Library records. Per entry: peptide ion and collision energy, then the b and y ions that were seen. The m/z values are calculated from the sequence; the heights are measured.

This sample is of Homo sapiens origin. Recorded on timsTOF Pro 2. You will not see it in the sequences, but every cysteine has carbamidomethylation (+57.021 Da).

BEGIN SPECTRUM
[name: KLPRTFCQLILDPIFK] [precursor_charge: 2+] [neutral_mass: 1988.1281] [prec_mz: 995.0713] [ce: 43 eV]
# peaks
495.340 ... 1000 b4
504.318 ... 810 y4
619.345 ... 962 y5
732.429 ... 771 y6
845.513 ... 467 y7
1144.630 ... 428 b9
1246.686 ... 209 y10
1485.825 ... 200 b12
END SPECTRUM

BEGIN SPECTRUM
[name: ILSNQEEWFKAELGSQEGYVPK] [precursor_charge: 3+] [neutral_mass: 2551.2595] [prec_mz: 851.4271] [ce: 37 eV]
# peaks
244.166 ... 844 y2
314.207 ... 333 b3
343.234 ... 750 y3
428.250 ... 289 b4
556.309 ... 483 b5
563.319 ... 489 y5
673.841 ... 605 b11^2
692.361 ... 372 y6
738.362 ... 622 b12^2
794.904 ... 806 b13^2
814.394 ... 617 b7
869.944 ... 361 y15^2
907.452 ... 461 y8
930.960 ... 811 b16^2
934.465 ... 728 y16^2
964.473 ... 622 y9
998.986 ... 283 y17^2
1023.992 ... 628 b18^2
1063.016 ... 761 y18^2
1077.557 ... 144 y10
1105.524 ... 311 b19^2
1120.037 ... 633 y19^2
1155.058 ... 433 b20^2
1163.553 ... 1000 y20^2
1206.600 ... 417 y11
1220.095 ... 317 y21^2
1277.637 ... 339 y12
1552.801 ... 483 y14
END SPECTRUM

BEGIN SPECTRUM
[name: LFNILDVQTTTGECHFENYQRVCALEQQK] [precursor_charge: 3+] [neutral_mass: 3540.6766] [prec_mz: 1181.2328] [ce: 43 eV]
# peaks
488.287 ... 423 b4
601.371 ... 503 b5
716.394 ... 758 y6
716.398 ... 221 b6
943.525 ... 564 b8
1142.023 ... 1000 b19^2
1148.515 ... 651 y18^2
1300.087 ... 376 y21^2
1413.652 ... 557 y23^2
1432.732 ... 423 b13
1584.248 ... 624 y26^2
END SPECTRUM